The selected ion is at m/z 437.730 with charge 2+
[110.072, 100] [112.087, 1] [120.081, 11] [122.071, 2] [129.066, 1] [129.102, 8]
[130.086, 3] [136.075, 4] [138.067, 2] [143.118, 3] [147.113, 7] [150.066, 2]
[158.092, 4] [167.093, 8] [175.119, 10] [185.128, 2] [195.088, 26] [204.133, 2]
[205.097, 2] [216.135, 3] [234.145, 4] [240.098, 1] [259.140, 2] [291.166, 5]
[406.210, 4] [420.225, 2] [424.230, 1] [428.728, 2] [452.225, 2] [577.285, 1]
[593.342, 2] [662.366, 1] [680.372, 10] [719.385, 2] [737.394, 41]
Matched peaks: 175.119 y1 +R | 593.342 y5 | 680.372 y6 +S | 737.394 y7 +G | 195.088 b2 +HG | 452.225 b5 +SGL | 158.092 y1-NH3 | 259.140 y2-NH3 | 406.210 y3-NH3 | 662.366 y6-H2O | 719.385 y7-H2O | 167.093 a2 | 424.230 a5 | 428.728 parent-H2O++ | 110.072 Imm-H | 112.087 Imm-R-NH3 | 120.081 Imm-F
Assignment: HGSGLFTR [firm]
Modifications: none
Theoretical neutral mass: 873.4457 Da
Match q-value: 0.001
Protein's organism: Bacillus subtilis
Order not fixed by the main ion series: G4-L5, F6-T7

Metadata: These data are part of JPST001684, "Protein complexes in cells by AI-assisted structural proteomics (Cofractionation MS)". Sample from Bacillus subtilis subsp. subtilis str. 168. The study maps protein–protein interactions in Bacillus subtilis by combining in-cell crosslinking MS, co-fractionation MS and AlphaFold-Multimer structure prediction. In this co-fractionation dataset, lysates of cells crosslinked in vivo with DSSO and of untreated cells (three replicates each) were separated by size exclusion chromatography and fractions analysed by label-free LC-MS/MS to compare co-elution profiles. Experimental condition: strain: 168. The proteins were cleaved with trypsin. Recorded on Q Exactive.